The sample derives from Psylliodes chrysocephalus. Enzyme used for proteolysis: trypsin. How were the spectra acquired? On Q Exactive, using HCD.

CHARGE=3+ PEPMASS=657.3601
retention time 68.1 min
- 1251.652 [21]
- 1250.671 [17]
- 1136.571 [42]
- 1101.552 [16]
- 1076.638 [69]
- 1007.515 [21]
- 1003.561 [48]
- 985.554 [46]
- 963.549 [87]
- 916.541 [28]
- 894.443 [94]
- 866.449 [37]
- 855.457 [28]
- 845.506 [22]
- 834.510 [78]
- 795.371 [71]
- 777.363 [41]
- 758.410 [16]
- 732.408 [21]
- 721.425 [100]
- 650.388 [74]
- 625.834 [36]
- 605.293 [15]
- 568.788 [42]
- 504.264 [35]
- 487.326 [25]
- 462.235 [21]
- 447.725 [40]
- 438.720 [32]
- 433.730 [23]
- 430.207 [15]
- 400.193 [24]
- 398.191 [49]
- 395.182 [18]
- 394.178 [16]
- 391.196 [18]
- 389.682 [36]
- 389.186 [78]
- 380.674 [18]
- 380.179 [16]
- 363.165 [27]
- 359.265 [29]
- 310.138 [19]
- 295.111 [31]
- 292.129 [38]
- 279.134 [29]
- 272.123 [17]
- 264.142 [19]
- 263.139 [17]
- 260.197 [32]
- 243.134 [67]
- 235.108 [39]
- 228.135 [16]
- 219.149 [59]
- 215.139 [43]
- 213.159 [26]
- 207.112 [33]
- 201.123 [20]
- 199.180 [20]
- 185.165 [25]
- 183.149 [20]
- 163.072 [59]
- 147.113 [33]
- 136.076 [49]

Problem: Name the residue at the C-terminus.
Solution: K, that is, lysine.

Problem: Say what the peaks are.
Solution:
y1: 147.113
y2: 260.197
y3: 359.265
y4: 487.326
y5: 650.388
y6: 721.425
y7: 834.510
y8: 963.549
y9: 1076.638
b3: 400.193
b7: 795.371
b7^2: 398.191
b8: 894.443
b8^2: 447.725
b9^2: 504.264
b10: 1136.571
b10^2: 568.788
b7-H2O: 777.363
b7-H2O^2: 389.186
b7-NH3^2: 389.682
b8-H2O^2: 438.720
a8: 866.449
int VL-CO: 185.165
int AY-CO: 207.112
int VL: 213.159
int LE-CO: 215.139
int QV: 228.135
int AY: 235.108
int LE: 243.134
int YQ: 292.129
int AYQ: 363.165
int YQV: 391.196
int AYQV: 462.235
imm Y: 136.076

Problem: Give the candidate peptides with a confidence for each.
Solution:
#1 ERNPPNSVLEIAYQVLK - 99%

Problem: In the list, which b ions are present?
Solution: b3, b7, b8, b9 and b10.